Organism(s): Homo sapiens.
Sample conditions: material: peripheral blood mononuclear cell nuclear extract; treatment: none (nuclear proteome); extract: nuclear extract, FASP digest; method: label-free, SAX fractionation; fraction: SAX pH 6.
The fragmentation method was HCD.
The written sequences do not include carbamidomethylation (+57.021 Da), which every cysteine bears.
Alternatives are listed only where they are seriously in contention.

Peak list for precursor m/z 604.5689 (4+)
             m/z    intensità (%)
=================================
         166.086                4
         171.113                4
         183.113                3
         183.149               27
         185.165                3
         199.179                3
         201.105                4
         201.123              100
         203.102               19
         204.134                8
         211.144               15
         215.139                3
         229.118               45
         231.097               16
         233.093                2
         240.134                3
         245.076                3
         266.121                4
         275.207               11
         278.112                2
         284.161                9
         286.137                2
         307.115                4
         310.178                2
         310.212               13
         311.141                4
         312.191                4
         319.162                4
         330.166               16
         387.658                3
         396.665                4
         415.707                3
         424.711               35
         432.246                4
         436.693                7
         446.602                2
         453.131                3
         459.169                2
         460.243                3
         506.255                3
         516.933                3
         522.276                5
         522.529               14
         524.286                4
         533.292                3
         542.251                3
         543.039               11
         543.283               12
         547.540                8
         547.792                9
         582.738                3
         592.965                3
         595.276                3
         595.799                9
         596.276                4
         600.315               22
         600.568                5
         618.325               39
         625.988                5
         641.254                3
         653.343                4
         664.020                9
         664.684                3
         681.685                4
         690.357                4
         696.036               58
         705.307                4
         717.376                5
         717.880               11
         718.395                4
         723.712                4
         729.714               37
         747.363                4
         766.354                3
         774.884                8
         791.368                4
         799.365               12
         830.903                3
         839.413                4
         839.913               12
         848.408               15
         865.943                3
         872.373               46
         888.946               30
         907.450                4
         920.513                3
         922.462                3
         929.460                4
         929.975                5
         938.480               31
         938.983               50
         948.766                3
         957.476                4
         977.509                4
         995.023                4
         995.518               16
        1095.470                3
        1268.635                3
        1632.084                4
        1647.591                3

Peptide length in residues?
Length: 20 residues.

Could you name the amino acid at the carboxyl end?
The residue is lysine (K).

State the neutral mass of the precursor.
The expression (m/z − 1.00728) × 4 evaluates to 2414.246 Da.

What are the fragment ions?
int(PI-CO)	183.149
a2	201.123
int(PI)	211.144
int(LT)	215.139
b2	229.118
int(ED)	245.076
y2	275.207
int(PIV)	310.212
int(LTP)	312.191
b3	330.166
y7 2+	460.243
y12 3+	516.933
y17 4+	522.276
y8 2+	524.286
y4	533.292
y18 4+	547.540
y18 4+ iso1	547.792
y14 3+	592.965
p-NH3 4+	600.315
p-NH3 4+ iso1	600.568
y15 3+	625.988
y17 3+	696.036
y11 2+	717.376
y18 3+	729.714
y12 2+	774.884
y6	791.368
y13-NH3 2+	830.903
y13 2+	839.413
y14 2+	888.946
y15-NH3 2+	929.975
y15 2+	938.480
y15 2+ iso1	938.983
y16 2+	995.023

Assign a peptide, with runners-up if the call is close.
DLTPIVVEDKEEKKEEEEKK - very high